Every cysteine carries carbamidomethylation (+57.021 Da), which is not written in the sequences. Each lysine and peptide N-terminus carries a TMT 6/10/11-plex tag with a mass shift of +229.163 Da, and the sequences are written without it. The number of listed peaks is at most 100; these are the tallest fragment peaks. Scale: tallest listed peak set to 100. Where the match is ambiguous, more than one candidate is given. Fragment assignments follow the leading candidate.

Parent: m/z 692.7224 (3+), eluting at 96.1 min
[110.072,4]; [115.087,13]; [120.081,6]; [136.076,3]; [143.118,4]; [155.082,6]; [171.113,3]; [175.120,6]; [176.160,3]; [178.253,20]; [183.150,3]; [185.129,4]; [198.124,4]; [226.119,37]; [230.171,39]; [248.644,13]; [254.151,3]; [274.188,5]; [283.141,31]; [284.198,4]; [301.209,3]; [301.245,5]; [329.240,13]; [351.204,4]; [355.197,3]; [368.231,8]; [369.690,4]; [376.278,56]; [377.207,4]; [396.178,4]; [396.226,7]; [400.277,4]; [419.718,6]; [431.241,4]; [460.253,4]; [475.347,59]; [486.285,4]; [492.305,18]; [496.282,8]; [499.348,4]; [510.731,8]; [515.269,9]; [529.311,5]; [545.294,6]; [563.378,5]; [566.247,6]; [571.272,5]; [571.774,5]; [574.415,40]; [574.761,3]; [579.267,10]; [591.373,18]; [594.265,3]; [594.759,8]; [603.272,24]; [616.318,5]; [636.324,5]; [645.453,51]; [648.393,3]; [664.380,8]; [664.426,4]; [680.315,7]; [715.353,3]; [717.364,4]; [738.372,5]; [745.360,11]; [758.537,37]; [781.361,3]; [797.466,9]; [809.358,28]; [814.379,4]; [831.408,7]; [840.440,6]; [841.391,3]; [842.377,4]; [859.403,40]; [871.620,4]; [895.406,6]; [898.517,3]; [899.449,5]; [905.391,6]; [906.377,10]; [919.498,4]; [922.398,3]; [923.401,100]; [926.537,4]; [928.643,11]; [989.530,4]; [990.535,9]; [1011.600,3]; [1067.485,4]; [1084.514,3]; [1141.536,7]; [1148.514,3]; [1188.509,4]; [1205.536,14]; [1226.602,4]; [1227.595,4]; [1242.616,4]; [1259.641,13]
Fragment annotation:
143.118 → internal-GI-CO
171.113 → internal-GI
185.129 → internal-LA
198.124 → internal-PQ-CO
226.119 → internal-PQ
230.171 → whole tag
283.141 → internal-PQG
284.198 → internal-GIL
376.278 → y(1)
377.207 → b(1)
396.226 → internal-PQGI
475.347 → y(2)
515.269 → b(3)-CH4SO
574.415 → y(3)
579.267 → b(3)
616.318 → b(4)-CH4SO
645.453 → y(4)
680.315 → b(4)
745.360 → b(5)-CH4SO
758.537 → y(5)
781.361 → a(5)
809.358 → b(5)
859.403 → b(6)-CH4SO
871.620 → y(6)
895.406 → a(6)
905.391 → b(6)-H2O
906.377 → b(6)-NH3
923.401 → b(6)
928.643 → y(7)
1084.514 → b(8)-CH4SO
1141.536 → b(9)-CH4SO
1148.514 → b(8)
1188.509 → b(9)-NH3
1205.536 → b(9)
Top candidate: M(ox)SDTENPQGILAVVK - very strong
Theoretical neutral mass: 2075.1338 Da | Explained intensity: 62% | Cleavages seen: 12 of 14 | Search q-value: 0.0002 | Source protein: tRNA/rRNA methyltransferase (SpoU) (Dhaf_0218, B8FZK3) | Protein's organism: Desulfitobacterium hafniense | Order not fixed by the main ion series: S2-D3, P7-Q8

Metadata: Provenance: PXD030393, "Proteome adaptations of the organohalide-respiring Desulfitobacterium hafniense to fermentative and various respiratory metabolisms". The sample under study is from Desulfitobacterium hafniense DCB-2. Sample details: strain: DCB-2; material: cells; extract: OFF-Gel peptide fraction; fraction: 02. The protein sample was treated with trypsin for digestion. Fragment spectra were generated by HCD and measured on Orbitrap Fusion Lumos.